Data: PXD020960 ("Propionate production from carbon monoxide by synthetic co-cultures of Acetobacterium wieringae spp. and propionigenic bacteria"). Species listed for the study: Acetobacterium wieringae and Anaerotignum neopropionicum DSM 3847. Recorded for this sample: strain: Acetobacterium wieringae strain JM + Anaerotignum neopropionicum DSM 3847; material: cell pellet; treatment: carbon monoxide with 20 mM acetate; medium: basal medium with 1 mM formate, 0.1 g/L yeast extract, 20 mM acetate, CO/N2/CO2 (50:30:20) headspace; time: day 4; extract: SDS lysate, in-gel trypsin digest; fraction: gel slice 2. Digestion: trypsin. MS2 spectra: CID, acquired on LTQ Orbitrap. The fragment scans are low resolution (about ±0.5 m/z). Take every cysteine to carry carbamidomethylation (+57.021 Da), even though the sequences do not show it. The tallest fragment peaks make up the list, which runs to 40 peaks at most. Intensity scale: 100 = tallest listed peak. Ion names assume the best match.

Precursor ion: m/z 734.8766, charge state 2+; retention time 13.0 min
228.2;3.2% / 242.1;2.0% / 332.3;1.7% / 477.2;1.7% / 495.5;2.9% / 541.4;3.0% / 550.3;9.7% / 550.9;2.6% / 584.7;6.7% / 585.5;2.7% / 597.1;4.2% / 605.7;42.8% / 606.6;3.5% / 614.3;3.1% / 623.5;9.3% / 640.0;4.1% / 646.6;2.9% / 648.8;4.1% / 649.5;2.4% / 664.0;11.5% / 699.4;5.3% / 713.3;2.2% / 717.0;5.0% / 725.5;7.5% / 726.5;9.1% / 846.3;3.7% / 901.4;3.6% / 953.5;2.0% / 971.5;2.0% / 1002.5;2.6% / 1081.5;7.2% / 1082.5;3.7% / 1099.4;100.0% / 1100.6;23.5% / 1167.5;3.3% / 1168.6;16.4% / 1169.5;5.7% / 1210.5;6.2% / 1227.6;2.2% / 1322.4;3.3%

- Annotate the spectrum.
  623.5 [y5] | 901.4 [y7 +YD] | 1002.5 [y8 +T] | 1099.4 [y9 +P] | 550.3 [y9^2] | 1227.6 [y10 +Q] | 614.3 [y10^2] | 664.0 [y11^2 +V] | 699.4 [y12^2 +A] | 242.1 [b3 +AAV] | 846.3 [b8] | 1322.4 [b12] | 477.2 [y4-18] | 1081.5 [y9-18] | 1210.5 [y10-17] | 605.7 [y10-18^2] | 713.3 [b7-18]

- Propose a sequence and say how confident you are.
  AAVQPTYDKYGQK (confidence 99%)

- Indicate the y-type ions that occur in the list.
  y5, y7, y8, y9, y10, y11 and y12.